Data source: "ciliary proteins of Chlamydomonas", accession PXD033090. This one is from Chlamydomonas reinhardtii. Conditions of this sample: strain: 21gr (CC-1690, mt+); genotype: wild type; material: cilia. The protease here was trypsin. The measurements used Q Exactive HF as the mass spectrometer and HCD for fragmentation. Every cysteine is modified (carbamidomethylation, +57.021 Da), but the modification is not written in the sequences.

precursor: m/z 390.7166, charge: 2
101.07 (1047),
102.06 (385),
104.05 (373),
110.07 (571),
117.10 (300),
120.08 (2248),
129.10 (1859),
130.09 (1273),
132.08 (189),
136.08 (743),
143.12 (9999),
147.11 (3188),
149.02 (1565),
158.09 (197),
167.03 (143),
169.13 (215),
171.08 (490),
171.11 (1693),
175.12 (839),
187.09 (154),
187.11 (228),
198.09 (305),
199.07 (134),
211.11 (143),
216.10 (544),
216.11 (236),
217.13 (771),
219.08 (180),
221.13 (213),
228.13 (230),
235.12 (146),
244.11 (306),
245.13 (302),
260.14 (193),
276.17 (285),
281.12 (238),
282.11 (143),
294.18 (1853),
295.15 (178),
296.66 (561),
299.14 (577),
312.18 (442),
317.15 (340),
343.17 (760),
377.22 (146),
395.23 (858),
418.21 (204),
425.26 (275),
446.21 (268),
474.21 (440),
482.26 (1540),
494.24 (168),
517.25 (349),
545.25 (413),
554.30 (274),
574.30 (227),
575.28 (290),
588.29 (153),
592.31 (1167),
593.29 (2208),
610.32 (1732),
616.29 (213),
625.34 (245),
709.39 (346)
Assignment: AVQSTFK [near certain, 99%]
Mods: none
Formula: C35H57N9O11
Precursor error: +1.1 ppm
Intensity explained: 70%
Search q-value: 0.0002
Protein: Dynein 14 kDa light chain, flagellar outer arm (Q39591)
Residues: 39-45
Protein's organism: Chlamydomonas reinhardtii
Neutral mass: 779.419 Da
Stretches of unproven order: none
Identified fragments:
  147.11 y1
  294.18 y2
  395.23 y3
  482.26 y4
  610.32 y5
  709.39 y6
  171.11 b2
  129.10 y1-H2O
  130.09 y1-NH3
  276.17 y2-H2O
  377.22 y3-H2O
  592.31 y5-H2O
  593.29 y5-NH3
  296.66 y5-H2O(2+)
  143.12 a2
  198.09 int(QS-H2O)
  216.10 int(QS)
  228.13 int(VQ)
  299.14 int(QST-H2O)
  317.15 int(QST)
  101.07 immonium Q
  120.08 immonium F